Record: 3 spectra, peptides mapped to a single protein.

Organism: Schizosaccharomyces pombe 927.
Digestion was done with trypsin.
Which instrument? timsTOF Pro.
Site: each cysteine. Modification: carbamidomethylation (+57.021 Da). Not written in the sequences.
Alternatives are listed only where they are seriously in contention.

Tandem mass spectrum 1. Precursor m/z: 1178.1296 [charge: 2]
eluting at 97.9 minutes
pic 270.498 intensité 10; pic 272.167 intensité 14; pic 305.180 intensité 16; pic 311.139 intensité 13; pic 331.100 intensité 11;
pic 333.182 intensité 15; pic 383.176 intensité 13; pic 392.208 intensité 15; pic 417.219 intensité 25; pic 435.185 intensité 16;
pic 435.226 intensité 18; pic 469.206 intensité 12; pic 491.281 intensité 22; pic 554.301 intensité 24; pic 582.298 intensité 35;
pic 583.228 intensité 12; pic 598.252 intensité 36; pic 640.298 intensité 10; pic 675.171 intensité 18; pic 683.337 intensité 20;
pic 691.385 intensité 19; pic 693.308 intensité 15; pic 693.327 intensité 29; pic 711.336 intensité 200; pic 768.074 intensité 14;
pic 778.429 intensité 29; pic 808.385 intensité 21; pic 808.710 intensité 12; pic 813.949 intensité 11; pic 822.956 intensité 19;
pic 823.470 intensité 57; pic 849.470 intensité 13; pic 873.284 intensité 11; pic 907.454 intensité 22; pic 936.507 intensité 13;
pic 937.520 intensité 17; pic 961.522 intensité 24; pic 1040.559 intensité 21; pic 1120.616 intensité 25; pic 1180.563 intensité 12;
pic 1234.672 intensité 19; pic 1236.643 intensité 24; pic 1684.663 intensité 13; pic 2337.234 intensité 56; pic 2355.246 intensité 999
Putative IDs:
1) YLSAFEPVTLNAISASSLVSASK	very high, 99%
Fragment assignments: 305.180 = y3; 392.208 = y4; 491.281 = y5; 691.385 = y7; 778.429 = y8; 849.470 = y9; 936.507 = y10; 1120.616 = y12; 1234.672 = y13; 822.956 = y17++; 435.226 = b4; 582.298 = b5; 711.336 = b6; 808.385 = b7; 907.454 = b8; 813.949 = y17-H2O++; 417.219 = b4-H2O; 693.327 = b6-H2O; 683.337 = a6; 2355.246 = prec; 435.185 = internal-SAFE

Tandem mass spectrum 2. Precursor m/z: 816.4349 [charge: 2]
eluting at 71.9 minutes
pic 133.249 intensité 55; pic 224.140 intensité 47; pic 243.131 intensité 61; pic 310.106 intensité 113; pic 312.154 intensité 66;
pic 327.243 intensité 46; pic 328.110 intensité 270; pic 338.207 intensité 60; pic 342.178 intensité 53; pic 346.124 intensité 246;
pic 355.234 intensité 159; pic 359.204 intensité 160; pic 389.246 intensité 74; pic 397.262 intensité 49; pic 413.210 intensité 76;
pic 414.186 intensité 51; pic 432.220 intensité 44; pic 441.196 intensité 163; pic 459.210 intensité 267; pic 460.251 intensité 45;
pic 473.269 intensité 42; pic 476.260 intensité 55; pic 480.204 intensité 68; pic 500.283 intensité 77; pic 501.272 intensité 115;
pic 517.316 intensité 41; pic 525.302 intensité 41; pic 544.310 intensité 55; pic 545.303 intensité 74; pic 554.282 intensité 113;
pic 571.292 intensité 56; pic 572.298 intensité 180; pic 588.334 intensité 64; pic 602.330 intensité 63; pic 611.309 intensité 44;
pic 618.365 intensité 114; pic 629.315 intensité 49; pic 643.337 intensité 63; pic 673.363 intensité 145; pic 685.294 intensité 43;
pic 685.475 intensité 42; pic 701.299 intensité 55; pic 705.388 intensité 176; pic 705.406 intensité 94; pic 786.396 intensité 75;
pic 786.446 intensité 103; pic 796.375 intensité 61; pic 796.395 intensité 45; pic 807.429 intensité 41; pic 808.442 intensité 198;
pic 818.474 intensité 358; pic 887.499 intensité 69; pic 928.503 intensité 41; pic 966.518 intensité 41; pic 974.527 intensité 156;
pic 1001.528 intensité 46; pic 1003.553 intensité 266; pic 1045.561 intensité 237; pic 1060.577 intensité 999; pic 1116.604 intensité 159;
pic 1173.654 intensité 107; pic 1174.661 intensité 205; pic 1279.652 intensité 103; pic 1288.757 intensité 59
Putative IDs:
1) ESELLGGQLSTQITR	very high, 99%
Fragment assignments: 389.246 = y3; 517.316 = y4; 618.365 = y5; 705.388 = y6; 818.474 = y7; 1003.553 = y9; 1060.577 = y10; 1173.654 = y11; 346.124 = b3; 459.210 = b4; 572.298 = b5; 629.315 = b6; 500.283 = y4-NH3; 328.110 = b3-H2O; 441.196 = b4-H2O; 554.282 = b5-H2O; 611.309 = b6-H2O; 796.375 = b8-H2O; 807.429 = prec-H2O++

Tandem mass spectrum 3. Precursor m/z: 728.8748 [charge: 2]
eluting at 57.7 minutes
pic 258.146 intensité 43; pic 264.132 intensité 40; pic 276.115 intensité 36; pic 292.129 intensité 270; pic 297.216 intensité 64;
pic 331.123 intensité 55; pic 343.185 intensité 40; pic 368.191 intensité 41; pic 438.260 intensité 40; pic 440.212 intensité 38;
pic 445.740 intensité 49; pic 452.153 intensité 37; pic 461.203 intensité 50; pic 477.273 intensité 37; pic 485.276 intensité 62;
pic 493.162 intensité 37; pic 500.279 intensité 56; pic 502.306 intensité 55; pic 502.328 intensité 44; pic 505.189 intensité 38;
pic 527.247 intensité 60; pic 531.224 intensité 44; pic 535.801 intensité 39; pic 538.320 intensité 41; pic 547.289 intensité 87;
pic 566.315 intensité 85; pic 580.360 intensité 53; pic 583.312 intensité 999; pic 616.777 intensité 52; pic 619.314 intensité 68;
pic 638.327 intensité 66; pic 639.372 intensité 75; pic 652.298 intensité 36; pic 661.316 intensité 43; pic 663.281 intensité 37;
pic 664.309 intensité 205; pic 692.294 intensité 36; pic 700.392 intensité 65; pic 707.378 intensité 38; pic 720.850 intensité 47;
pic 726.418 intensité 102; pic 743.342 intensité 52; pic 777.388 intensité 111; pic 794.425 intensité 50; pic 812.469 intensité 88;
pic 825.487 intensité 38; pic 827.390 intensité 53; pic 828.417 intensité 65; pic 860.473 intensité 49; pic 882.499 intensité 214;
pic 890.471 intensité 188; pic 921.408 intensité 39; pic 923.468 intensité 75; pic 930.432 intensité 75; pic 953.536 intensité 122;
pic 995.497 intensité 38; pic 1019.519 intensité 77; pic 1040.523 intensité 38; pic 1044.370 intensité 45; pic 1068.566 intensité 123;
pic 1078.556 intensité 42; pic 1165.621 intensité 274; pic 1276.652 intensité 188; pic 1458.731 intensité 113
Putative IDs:
1) YQPDAGVSHLLEK	very high, 99%
Fragment assignments: 502.328 = y4; 639.372 = y5; 726.418 = y6; 825.487 = y7; 882.499 = y8; 953.536 = y9; 477.273 = y9++; 1068.566 = y10; 1165.621 = y11; 583.312 = y11++; 292.129 = b2; 258.146 = y2-H2O; 1276.652 = y12-NH3; 638.327 = y12-H2O++; 264.132 = a2; 440.212 = internal-PDAGV; 527.247 = internal-PDAGVS

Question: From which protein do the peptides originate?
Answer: Cytochrome b-c1 complex subunit 2, mitochondrial (qcr2, P78761).

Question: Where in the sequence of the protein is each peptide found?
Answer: YQPDAGVSHLLEK (55-67), ESELLGGQLSTQITR (84-98), YLSAFEPVTLNAISASSLVSASK (358-380).

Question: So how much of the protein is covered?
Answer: Coverage: 51 of 426 residues, 12%.